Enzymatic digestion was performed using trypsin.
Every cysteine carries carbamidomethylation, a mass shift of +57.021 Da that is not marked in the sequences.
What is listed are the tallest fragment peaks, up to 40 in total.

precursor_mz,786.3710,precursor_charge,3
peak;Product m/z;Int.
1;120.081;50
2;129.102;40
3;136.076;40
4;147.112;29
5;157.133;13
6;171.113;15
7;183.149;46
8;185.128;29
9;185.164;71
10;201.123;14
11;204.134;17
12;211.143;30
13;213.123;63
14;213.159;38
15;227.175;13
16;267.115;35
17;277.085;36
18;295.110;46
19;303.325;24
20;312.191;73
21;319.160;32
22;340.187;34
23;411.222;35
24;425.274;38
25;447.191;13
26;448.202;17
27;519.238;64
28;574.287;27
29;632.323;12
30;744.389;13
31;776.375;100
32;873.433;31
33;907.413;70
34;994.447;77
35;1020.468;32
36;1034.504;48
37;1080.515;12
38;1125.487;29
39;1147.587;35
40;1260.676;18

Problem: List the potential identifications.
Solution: VLPIEAYGIEM(ox)MSMGSLAEDGK
Reliability: very likely

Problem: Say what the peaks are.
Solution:
y1-H2O: 129.102
Y immonium: 136.076
y1: 147.112
internal LA-CO: 157.133
internal GI: 171.113
internal LP-CO: 183.149
internal LA: 185.128
a2: 185.164
internal SL: 201.123
y2: 204.134
internal LP: 211.143
b2: 213.159
internal EM(ox): 277.085
y3: 319.160
internal PIE: 340.187
internal PIEA: 411.222
internal GIEM(ox): 447.191
y4: 448.202
y5: 519.238
internal PIEAY: 574.287
y6: 632.323
y8: 776.375
y9: 907.413
y10: 994.447
y11: 1125.487

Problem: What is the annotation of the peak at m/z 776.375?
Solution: m/z 776.375 is identified as y8, representing the last 8 residues (GSLAEDGK), charge 1+.

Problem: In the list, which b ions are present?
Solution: b2.

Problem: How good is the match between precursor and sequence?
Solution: m/z (calc) = 786.3740; error = -3.8 ppm.

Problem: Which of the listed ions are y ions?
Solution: y1, y2, y3, y4, y5, y6, y8, y9, y10 and y11.